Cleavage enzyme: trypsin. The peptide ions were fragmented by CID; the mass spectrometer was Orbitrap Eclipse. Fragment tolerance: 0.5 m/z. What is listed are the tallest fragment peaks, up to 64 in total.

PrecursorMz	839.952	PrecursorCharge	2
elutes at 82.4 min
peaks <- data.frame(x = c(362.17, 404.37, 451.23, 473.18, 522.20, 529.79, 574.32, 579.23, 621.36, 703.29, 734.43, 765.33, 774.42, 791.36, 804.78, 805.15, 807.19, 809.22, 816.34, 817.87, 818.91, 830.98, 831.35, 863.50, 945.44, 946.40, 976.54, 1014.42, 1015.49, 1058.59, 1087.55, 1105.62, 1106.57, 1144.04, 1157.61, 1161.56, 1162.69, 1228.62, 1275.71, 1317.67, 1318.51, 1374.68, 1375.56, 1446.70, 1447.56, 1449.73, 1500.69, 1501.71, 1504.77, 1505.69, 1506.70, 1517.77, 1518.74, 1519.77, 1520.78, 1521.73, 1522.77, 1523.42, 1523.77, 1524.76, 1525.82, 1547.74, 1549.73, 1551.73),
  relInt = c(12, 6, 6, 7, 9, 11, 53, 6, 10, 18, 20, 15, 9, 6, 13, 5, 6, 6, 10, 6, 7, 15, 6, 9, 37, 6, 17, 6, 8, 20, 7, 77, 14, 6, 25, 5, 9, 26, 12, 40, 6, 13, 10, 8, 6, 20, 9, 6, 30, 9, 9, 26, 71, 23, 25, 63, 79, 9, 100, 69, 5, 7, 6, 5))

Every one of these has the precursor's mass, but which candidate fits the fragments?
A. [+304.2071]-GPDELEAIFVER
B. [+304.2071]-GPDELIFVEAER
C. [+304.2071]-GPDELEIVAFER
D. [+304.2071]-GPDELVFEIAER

Answer: C ([+304.2071]-GPDELEIVAFER). Looking at matched b and y ions, we get 12 for A, 10 for B, 18 for C and 10 for D.

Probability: 0.99
Interpreted peaks: 362.17 [b1], 451.23 [y3], 522.20 [y4], 574.32 [b3], 621.36 [y5], 703.29 [b4], 734.43 [y6], 816.34 [b5], 830.98 [precursor-H2O^2], 863.50 [y7], 945.44 [b6], 946.40 [b6+i], 976.54 [y8], 1058.59 [b7], 1087.55 [y9-H2O], 1105.62 [y9], 1106.57 [y9+i], 1157.61 [b8], 1228.62 [b9], 1317.67 [y11], 1318.51 [y11+i], 1504.77 [b11], 1505.69 [b11+i]